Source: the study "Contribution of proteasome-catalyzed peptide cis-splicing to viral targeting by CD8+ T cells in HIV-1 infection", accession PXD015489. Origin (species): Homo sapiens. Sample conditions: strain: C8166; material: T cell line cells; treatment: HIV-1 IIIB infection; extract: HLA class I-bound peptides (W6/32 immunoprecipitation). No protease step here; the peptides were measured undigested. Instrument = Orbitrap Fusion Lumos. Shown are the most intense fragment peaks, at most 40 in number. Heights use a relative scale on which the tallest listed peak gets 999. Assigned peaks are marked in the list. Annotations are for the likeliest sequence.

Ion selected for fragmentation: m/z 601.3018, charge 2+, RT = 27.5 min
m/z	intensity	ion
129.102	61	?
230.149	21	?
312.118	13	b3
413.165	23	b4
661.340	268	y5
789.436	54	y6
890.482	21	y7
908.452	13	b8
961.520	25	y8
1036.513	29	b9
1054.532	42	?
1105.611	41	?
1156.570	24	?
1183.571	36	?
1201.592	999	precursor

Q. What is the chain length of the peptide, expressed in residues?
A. Number of residues: 10.

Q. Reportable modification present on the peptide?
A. Yes. Present: cyclisation to pyroglutamate on the N-terminus.

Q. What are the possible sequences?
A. [Gln->pyro-Glu]-QEATKPNRQF
Conf.: 99%

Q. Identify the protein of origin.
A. Succinate dehydrogenase assembly factor 3, mitochondrial (SDHAF3, Q9NRP4), residues 106 to 115.

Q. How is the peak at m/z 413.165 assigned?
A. At m/z 413.165 the ion is b4, which denotes the first 4 residues (QEAT), charge 1+.

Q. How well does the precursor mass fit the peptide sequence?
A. The expected m/z is 601.3016, making the error +0.3 ppm.